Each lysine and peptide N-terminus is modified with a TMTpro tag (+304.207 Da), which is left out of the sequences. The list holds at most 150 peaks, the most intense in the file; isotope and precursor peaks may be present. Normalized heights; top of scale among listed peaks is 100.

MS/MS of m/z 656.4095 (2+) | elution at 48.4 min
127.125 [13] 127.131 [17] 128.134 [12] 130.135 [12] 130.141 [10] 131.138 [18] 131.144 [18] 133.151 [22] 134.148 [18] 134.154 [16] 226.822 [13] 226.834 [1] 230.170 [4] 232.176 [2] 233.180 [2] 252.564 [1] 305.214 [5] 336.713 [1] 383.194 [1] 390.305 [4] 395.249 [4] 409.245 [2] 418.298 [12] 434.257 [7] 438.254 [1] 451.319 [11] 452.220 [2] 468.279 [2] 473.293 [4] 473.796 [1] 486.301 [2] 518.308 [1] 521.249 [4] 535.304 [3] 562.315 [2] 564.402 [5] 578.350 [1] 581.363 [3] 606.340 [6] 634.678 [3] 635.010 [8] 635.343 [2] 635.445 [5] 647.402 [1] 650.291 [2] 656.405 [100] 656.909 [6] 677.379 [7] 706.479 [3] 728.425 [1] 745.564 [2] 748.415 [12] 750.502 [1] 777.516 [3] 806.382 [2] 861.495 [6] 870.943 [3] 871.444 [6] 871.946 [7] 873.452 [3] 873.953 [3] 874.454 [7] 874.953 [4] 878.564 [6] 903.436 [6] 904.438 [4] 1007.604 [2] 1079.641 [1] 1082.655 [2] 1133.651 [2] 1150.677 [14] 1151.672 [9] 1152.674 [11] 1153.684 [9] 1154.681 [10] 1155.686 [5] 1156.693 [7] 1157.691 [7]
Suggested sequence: ETAAALK
Conf.: secure
Next best: none
Monoisotopic mass: 1310.8055 Da
Intensity explained: 62%
Measured neutral mass: 1310.804 Da
Order taken from the database: none
Annotated peaks: 451.319 [y1] | 564.402 [y2] | 635.445 [y3] | 706.479 [y4] | 777.516 [y5] | 878.564 [y6] | 434.257 [b1] | 535.304 [b2] | 606.340 [b3] | 677.379 [b4] | 748.415 [b5] | 861.495 [b6] | 578.350 [a3] | 647.402 [p-H2O 2+] | 656.405 [p 2+] | 305.214 [intact tag] | 127.125 [tag reporter] | 127.131 [tag reporter] | 128.134 [tag reporter] | 130.135 [tag reporter] | 130.141 [tag reporter] | 131.138 [tag reporter] | 131.144 [tag reporter] | 133.151 [tag reporter] | 134.148 [tag reporter] | 134.154 [tag reporter] | 656.909 [p 2+ isotope]
Likely co-fragmented peptide: IRNEM[Oxidation]VPGVEGGMTR, charge 3, m/z 656.01; its peaks: 521.249 [y5] | 650.291 [y6] | 806.382 [y8] | 903.436 [y9]

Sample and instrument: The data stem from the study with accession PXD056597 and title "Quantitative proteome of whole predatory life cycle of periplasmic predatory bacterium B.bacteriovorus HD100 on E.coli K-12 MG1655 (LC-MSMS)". Source organism: Bdellovibrio bacteriovorus HD100. Sample details: strain: HD100 and K-12 MG1655; material: cell pellet; genotype: wild type; medium: Ca/HEPES buffer. The protease here was trypsin. Tandem mass spectra were obtained on Orbitrap Fusion Lumos.